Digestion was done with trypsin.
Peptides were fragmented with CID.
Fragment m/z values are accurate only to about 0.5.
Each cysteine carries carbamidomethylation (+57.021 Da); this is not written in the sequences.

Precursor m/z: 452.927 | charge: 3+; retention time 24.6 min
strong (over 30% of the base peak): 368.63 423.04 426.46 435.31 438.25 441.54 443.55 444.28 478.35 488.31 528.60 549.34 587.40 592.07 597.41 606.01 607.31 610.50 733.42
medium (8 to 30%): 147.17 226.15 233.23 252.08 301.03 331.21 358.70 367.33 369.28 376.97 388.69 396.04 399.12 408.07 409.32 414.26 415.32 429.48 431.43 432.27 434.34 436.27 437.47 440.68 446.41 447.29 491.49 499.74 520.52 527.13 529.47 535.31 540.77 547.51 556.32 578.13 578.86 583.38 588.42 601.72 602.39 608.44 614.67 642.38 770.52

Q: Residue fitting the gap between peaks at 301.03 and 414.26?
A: The gap equals 113.23 and corresponds to leucine or isoleucine (L/I), which has a residue mass of 113.08.

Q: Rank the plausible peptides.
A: HYINNKVEVIK (very strong, 99%)

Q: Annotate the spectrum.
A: 147.17 = y1, 301.03 = b2, 414.26 = b3, 435.31 = b7 2+, 488.31 = y4, 499.74 = b8 2+, 549.34 = b9 2+, 587.40 = y5, 588.42 = y5 M+1, 606.01 = b10 2+, 610.50 = y10 2+, 642.38 = b5, 770.52 = b6

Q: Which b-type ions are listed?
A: b2, b3, b5, b6, b7, b8, b9 and b10.

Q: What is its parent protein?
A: Chaperone protein ClpB (clpB, Q99VB5), residues 126 to 136.

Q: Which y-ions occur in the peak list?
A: y1, y4, y5 and y10.

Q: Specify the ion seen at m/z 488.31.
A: m/z 488.31 represents y4, namely the last 4 residues (EVIK), charge 1+.